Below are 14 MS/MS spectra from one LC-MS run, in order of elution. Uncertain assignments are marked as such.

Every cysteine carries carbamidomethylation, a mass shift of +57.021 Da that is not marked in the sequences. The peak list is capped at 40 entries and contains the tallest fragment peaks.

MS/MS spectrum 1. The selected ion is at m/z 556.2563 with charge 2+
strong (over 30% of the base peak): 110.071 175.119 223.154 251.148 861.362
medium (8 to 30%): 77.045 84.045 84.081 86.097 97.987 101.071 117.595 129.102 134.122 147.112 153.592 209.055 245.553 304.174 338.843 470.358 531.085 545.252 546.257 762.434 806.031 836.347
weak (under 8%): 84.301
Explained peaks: immonium E-H2O (84.045); immonium L/I (86.097); immonium Q (101.071); immonium H (110.071); y1+ (175.119); a2+ (223.154); b2+ (251.148); b3-H2O+ (304.174); y4+ (546.257); y7+ (861.362)
Leading candidate: HLAEDQQDR - unlikely, 35%; else something else - likely, 65%

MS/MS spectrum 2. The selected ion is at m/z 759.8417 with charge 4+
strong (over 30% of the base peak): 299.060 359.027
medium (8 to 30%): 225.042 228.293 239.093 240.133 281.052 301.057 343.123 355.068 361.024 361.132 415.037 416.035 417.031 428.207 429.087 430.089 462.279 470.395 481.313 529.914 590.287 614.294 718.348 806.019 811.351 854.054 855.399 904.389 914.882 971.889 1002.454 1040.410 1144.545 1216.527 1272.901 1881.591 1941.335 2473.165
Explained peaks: none made
Leading candidate: unassigned

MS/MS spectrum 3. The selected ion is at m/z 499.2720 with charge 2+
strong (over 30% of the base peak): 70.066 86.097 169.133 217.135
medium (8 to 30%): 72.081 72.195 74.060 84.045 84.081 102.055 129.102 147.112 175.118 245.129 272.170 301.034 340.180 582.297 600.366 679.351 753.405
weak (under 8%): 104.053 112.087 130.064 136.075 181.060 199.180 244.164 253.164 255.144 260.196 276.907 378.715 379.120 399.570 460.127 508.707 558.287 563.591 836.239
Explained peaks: immonium T (74.060); immonium K-NH3 (84.081); immonium L/I (86.097); immonium M (104.053); y1-H2O+ (129.102); immonium Y (136.075); y1+ (147.112); a2+ (217.135); b2+ (245.129); y2+ (260.196); y7+ (753.405)
Leading candidate: IMATGTYLK - unlikely, 25%; else something else - likely, 75%

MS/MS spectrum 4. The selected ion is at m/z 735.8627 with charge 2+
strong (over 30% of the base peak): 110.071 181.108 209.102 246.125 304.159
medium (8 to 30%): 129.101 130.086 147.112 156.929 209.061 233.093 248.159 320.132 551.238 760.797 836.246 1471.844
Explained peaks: immonium H (110.071); y1-H2O+ (129.101); y1-NH3+ (130.086); y1+ (147.112); a2+ (181.108); b2+ (209.102); y2+ (248.159); b3-H2O+ (320.132)
Leading candidate: HAEGAVLIEMGDTK - possible, 60%; else something else - possible, 40%

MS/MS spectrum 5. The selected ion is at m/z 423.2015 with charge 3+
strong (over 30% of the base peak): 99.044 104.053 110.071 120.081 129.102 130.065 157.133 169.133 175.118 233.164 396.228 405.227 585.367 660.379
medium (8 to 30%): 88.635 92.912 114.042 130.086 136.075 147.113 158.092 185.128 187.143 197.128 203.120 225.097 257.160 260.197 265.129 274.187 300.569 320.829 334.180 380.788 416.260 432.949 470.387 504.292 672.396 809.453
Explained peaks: none made
Leading candidate: no reliable match

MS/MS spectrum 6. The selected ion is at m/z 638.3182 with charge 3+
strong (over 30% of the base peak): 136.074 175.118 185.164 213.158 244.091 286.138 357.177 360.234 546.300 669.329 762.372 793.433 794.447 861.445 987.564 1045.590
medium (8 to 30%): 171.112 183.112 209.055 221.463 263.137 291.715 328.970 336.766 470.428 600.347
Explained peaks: none made
Leading candidate: unidentified

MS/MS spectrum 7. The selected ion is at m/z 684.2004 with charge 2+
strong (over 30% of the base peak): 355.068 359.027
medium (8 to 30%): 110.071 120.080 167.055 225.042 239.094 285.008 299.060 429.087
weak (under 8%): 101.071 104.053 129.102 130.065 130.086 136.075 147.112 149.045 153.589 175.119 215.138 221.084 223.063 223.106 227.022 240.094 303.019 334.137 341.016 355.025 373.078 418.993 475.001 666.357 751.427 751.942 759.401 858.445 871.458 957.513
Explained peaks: none made
Leading candidate: unidentified

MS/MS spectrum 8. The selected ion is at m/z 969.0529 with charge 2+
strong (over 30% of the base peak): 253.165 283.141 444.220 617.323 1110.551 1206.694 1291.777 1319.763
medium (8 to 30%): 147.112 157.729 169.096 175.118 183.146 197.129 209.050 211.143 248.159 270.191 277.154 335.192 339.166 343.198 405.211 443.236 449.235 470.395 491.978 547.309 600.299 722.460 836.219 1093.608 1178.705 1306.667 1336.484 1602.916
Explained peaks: none made
Leading candidate: no confident match

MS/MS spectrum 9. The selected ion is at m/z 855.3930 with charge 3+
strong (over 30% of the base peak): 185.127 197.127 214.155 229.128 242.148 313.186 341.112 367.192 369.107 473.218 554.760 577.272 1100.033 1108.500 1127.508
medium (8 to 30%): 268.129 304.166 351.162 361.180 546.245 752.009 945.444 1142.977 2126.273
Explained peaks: none made
Leading candidate: no confident match

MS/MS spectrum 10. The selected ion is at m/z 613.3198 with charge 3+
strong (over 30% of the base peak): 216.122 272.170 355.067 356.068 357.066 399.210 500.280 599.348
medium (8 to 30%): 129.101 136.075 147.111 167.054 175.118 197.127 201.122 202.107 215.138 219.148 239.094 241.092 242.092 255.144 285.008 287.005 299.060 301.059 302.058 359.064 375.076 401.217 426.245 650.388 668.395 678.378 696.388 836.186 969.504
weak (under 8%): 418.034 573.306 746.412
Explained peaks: none made
Leading candidate: unassigned

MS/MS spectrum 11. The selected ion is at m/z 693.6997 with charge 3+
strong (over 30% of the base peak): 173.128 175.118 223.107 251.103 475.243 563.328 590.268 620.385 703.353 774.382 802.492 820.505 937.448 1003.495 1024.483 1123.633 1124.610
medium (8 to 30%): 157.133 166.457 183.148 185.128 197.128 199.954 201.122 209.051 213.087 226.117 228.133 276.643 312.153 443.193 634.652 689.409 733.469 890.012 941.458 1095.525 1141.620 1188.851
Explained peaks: none made
Leading candidate: no reliable match

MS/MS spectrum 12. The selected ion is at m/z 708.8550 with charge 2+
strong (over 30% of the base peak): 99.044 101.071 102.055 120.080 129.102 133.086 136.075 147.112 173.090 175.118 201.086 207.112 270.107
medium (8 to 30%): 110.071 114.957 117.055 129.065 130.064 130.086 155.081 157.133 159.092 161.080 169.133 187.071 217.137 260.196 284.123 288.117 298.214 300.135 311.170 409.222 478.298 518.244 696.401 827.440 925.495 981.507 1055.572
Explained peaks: none made
Leading candidate: unknown

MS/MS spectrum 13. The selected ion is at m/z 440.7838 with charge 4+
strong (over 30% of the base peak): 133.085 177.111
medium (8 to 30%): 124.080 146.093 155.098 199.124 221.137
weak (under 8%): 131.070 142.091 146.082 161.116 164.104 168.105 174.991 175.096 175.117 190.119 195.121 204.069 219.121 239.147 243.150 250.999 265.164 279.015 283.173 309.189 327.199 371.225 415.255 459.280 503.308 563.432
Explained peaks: none made
Leading candidate: unassigned

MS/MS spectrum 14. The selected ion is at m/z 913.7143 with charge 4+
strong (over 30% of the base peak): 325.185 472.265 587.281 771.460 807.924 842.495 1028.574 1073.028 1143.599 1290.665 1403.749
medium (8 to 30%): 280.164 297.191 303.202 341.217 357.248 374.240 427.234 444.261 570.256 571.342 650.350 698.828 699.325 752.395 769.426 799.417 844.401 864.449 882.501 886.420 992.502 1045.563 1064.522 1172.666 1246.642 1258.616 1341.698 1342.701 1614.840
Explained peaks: none made
Leading candidate: no confident match

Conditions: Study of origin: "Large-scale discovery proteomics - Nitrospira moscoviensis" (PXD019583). Organism of origin: Nitrospira moscoviensis. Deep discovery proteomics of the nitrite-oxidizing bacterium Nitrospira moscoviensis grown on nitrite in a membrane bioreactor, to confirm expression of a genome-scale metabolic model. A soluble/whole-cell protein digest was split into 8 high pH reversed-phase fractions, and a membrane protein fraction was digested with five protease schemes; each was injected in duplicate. Sample details: run type: fraction series; strain: M-1; genome: NZ_CP011801.1; material: cells; medium: NOB mineral salts medium with nitrite; setting: membrane bioreactor, steady state; extract: soluble protein fraction, high pH reversed-phase fractionated; fraction: high pH fraction 8. The proteins were cleaved with trypsin. Instrument: Q Exactive.